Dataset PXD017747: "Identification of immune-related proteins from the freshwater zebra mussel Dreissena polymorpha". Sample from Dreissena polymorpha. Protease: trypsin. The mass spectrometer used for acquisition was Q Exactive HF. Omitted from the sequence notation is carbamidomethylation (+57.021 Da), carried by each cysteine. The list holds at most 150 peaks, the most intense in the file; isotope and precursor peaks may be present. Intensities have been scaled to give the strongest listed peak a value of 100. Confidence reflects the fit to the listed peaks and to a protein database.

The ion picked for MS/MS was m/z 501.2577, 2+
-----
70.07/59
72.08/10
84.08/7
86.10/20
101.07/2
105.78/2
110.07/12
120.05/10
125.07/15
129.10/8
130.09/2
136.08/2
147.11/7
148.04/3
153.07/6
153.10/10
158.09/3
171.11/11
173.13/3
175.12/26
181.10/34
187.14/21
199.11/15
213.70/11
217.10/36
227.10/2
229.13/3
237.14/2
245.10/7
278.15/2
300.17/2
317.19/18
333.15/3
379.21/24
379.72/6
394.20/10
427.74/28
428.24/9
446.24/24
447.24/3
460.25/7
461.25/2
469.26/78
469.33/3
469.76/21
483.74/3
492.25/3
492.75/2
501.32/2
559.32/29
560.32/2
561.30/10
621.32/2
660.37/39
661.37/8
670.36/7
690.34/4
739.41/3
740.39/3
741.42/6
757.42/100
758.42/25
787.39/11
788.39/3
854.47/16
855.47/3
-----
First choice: M[+15.9949]PPTIEAAR
Probability: 0.99
Modified residues: oxidation on M1
Monoisotopic mass: 1000.5012 Da
Order not shown by the fragments: none
Marked peaks: imm P at 70.07; imm L/I at 86.10; a(1) at 120.05; y(1)-NH3 at 158.09; internal-PT-CO at 171.11; y(1) at 175.12; b(2)-CH4SO at 181.10; internal-PT at 199.11; a(2) at 217.10; y(2)-NH3 at 229.13; b(2) at 245.10; b(3)-CH4SO at 278.15; y(3)-NH3 at 300.17; y(3) at 317.19; y(7)^2 at 379.21; y(7)^2 isotope at 379.72; y(8)^2 at 427.74; y(8)^2 isotope at 428.24; y(4) at 446.24; y(4) isotope at 447.24; p-CH4SO^2 at 469.26; p-CH4SO^2 isotope at 469.76; p-H2O^2 at 492.25; p-H2O^2 isotope at 492.75; y(5) at 559.32; y(5) isotope at 560.32; b(6)-CH4SO at 621.32; y(6) at 660.37; y(6) isotope at 661.37; y(7)-H2O at 739.41; y(7)-NH3 at 740.39; y(7) at 757.42; y(7) isotope at 758.42; y(8) at 854.47